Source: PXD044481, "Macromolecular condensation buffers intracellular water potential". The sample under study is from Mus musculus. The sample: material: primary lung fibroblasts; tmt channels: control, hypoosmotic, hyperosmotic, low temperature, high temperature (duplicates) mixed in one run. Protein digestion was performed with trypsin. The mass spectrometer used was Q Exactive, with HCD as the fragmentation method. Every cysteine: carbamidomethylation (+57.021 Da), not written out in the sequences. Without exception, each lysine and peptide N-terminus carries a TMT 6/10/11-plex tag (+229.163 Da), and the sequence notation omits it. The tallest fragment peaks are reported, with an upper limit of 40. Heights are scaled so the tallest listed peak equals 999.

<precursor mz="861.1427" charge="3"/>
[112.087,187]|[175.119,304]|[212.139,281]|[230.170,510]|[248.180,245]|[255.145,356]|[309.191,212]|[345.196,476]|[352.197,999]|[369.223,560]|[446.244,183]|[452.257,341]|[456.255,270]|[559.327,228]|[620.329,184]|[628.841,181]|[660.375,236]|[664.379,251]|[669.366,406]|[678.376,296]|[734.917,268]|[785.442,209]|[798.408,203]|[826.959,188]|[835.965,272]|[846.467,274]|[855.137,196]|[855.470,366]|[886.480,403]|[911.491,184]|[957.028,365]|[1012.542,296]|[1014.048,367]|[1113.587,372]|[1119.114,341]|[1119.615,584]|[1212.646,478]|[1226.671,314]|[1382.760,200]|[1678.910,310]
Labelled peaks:
175.119	y1
369.223	y3
456.255	y4
669.366	y6
798.408	y7
911.491	y8
1012.542	y9
1113.587	y10
1226.671	y11
1382.760	y13
1678.910	y16
1119.114	y21 2+
345.196	b1
446.244	b2
559.327	b3
660.375	b4
452.257	b6 2+
628.841	b10 2+
678.376	b11 2+
734.917	b12 2+
785.442	b13 2+
835.965	b14 2+
957.028	b16 2+
1014.048	b17 2+
255.145	y2-NH3
352.197	y3-NH3
886.480	b6-NH3
620.329	b10-NH3 2+
826.959	b14-H2O 2+
855.137	p-H2O 3+
855.470	p-NH3 3+
112.087	R-NH3 immonium
230.170	whole tag
1119.615	y21 2+ iso1
Suggested sequence: DTLTSRPAQGVITTLENVSPPR
Conf.: 99%
Modified residues: only the fixed ones
Precursor error: -0.4 ppm
Bond coverage: 17 of 21
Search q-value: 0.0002
Taxon: Mus musculus